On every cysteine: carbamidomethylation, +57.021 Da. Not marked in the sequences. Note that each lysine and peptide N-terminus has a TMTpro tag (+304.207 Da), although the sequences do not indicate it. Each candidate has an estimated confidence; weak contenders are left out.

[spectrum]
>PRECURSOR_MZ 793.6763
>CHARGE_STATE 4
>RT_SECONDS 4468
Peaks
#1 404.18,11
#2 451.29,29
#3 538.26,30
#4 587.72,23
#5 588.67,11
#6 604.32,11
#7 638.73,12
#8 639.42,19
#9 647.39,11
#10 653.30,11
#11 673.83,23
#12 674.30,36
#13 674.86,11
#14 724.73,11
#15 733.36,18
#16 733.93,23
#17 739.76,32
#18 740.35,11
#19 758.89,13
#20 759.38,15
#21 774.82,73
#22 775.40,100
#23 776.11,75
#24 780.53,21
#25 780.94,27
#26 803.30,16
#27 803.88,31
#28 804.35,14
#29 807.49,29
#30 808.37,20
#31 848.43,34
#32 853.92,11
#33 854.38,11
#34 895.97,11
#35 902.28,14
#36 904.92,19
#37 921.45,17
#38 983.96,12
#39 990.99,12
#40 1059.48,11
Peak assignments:
y(5)++ 404.18
y(1) 451.29
y(2) 538.26
y(3) 639.42
y(13)++ 775.40
y(14)++ 803.88
y(5) 807.49
b(15)++ 848.43
y(15)++ 853.92
y(16)++ 904.92
y(6) 921.45
b(18)++ 983.96
y(18)++ 990.99
Leading candidate: LTDDAGTTITATTGAN[+0.9840]GVATLNPATSK
Match confidence: 0.75
Also possible: none found
Observed mass: 3170.676 Da

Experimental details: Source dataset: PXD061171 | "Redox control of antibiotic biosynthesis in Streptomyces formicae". This sample is of Streptomyces formicae origin. Recorded for this sample: material: whole-cell biomass; medium: SFM agar; time: 5 days growth. Digestion was done with trypsin. Acquired on Orbitrap Eclipse with CID. Fragments were measured at unit resolution, so match them within 0.5 m/z.